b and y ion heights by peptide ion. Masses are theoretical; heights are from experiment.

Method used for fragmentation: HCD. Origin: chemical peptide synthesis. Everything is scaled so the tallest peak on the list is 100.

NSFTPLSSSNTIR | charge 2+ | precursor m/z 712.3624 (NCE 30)
175.119 (7%) "y1"
202.082 (13%) "b2"
288.203 (1%) "y2"
349.151 (22%) "b3"
389.251 (1%) "y3"
450.198 (13%) "b4"
487.767 (18%) "y9²⁺"
503.294 (1%) "y4"
538.291 (6%) "y10²⁺"
547.251 (1%) "b5"
590.326 (4%) "y5"
660.335 (1%) "b6"
677.358 (10%) "y6"
764.390 (17%) "y7"
877.474 (5%) "y8"
974.527 (100%) "y9"
1035.474 (2%) "b10"
1075.574 (22%) "y10"
1222.643 (6%) "y11"

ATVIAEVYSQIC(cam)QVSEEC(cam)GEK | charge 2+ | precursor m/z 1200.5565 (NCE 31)
147.113 (5%) "y1"
272.160 (31%) "b3"
333.177 (11%) "y3"
385.245 (28%) "b4"
456.282 (13%) "b5"
493.208 (28%) "y4"
585.324 (34%) "b6"
622.250 (37%) "y5"
684.393 (11%) "b7"
751.293 (11%) "y6"
838.325 (100%) "y7"
937.393 (38%) "y8"
1065.452 (30%) "y9"
1225.482 (79%) "y10"
1338.566 (47%) "y11"
1466.625 (12%) "y12"
1553.657 (65%) "y13"
1716.720 (63%) "y14"

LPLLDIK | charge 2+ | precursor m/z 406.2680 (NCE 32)
147.113 (43%) "y1"
211.144 (50%) "b2"
260.197 (100%) "y2"
324.228 (23%) "b3"
349.726 (46%) "y6²⁺"
375.224 (13%) "y3"
488.308 (40%) "y4"
601.392 (39%) "y5"
698.445 (38%) "y6"

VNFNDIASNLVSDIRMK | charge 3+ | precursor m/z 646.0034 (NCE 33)
147.113 (39%) "y1"
214.119 (78%) "b2"
274.173 (2%) "y4²⁺"
278.153 (4%) "y2"
361.187 (10%) "b3"
375.202 (3%) "y6²⁺"
424.737 (4%) "y7²⁺"
434.254 (13%) "y3"
475.230 (4%) "b4"
538.300 (8%) "y9²⁺"
547.338 (75%) "y4"
581.816 (17%) "y10²⁺"
590.257 (3%) "b5"
617.335 (39%) "y11²⁺"
662.365 (18%) "y5"
673.877 (16%) "y12²⁺"
703.341 (8%) "b6"
731.390 (31%) "y13²⁺"
749.397 (100%) "y6"
788.412 (25%) "y14²⁺"
848.466 (79%) "y7"
861.946 (23%) "y15²⁺"
918.967 (78%) "y16²⁺"
961.550 (19%) "y8"
1075.593 (13%) "y9"
1088.537 (3%) "b10"
1162.625 (37%) "y10"
1233.662 (44%) "y11"
1461.773 (3%) "y13"